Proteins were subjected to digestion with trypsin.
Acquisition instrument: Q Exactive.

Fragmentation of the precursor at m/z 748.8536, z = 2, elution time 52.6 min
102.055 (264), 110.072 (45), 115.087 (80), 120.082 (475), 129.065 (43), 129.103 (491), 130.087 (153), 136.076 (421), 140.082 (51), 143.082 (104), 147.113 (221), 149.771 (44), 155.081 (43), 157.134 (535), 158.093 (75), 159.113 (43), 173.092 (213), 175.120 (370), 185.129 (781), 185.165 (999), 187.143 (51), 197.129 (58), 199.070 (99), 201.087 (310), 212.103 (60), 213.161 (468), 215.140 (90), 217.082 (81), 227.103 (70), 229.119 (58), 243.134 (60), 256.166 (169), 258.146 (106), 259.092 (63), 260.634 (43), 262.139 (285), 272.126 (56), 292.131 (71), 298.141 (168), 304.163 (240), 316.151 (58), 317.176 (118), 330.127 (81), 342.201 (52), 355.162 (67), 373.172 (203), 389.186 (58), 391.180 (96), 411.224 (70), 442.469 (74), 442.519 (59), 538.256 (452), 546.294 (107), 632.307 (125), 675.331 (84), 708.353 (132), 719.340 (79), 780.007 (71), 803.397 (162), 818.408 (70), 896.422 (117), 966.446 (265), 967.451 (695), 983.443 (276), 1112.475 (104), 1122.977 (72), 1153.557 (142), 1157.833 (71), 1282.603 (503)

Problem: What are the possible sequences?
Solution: LAAEESGMGIFEDK
Match confidence: 0.99

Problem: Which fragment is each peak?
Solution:
- 102.055: imm(E)
- 120.082: imm(F)
- 129.103: y1-H2O
- 130.087: y1-NH3
- 147.113: y1
- 157.134: a2
- 185.129: b2
- 256.166: b3
- 262.139: y2
- 272.126: int(AAE)
- 330.127: int(AEE)
- 373.172: y3-H2O
- 391.180: y3
- 538.256: y4
- 708.353: y6
- 896.422: y8
- 983.443: y9
- 1112.475: y10

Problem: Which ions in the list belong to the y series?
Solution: y1, y2, y3, y4, y6, y8, y9 and y10.

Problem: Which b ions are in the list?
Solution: b2 and b3.

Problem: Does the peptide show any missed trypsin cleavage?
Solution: Zero.

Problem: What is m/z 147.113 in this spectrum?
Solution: That's y1 at m/z 147.113, in other words the last residue (K), charge 1+.